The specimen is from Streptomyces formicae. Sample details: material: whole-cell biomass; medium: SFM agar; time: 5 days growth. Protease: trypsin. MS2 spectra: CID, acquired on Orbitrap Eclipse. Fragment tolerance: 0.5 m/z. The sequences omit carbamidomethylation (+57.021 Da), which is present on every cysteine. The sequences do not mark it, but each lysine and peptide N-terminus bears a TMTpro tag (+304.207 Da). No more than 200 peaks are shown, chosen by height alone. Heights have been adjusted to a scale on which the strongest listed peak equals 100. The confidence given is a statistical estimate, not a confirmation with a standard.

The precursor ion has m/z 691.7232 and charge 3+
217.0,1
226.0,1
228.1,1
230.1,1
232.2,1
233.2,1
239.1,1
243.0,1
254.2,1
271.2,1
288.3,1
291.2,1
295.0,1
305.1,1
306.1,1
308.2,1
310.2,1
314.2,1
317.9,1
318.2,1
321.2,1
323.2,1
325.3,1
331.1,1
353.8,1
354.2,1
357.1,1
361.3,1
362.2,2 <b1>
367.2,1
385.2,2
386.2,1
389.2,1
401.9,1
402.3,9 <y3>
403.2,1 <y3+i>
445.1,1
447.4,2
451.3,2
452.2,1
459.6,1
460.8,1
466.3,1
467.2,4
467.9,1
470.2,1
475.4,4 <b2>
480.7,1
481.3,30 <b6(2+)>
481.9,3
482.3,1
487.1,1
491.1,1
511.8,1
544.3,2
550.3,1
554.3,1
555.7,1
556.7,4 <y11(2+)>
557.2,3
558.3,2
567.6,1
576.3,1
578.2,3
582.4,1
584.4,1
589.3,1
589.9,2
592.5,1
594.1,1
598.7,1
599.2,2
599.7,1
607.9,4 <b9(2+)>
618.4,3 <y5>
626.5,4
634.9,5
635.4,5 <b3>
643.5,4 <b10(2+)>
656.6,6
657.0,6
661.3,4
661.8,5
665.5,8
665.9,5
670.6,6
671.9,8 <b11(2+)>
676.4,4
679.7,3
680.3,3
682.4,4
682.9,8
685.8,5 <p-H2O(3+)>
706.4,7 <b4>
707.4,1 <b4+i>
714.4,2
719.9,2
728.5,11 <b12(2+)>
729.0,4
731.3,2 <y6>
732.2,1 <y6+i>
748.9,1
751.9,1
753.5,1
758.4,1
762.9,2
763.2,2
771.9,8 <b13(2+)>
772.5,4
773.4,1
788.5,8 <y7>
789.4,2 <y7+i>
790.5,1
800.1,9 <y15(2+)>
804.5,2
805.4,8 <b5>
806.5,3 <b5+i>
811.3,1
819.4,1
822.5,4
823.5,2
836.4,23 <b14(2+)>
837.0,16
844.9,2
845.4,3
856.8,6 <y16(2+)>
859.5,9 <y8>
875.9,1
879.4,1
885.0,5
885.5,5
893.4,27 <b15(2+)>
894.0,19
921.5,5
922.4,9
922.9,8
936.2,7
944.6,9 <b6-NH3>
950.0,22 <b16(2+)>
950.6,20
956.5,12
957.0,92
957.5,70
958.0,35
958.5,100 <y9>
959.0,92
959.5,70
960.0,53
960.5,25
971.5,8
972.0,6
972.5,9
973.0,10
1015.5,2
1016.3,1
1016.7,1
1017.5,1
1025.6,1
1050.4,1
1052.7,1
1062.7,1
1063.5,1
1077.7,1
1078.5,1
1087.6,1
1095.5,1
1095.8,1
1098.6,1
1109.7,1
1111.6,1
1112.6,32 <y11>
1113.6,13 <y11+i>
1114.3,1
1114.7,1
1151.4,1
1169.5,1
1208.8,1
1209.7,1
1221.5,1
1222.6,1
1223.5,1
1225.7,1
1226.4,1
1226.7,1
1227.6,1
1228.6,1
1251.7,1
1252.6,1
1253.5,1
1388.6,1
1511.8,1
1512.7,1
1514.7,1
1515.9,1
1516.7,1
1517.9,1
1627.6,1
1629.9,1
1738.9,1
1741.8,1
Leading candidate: GICAVRPGVAGLSENIR
Posterior probability: 0.99
Elemental formula: C82[13C]7H154N26[15N]2O26S
Calculated monoisotopic mass: 2072.1485 Da
Precursor mass error: -0.4 ppm
Explained intensity: 33%
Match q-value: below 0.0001
From protein: Polyphosphate kinase (ppk, A0A291QBH5)
Position in protein: 656-672
Organism: Streptomyces formicae
Measured neutral mass: 2072.148 Da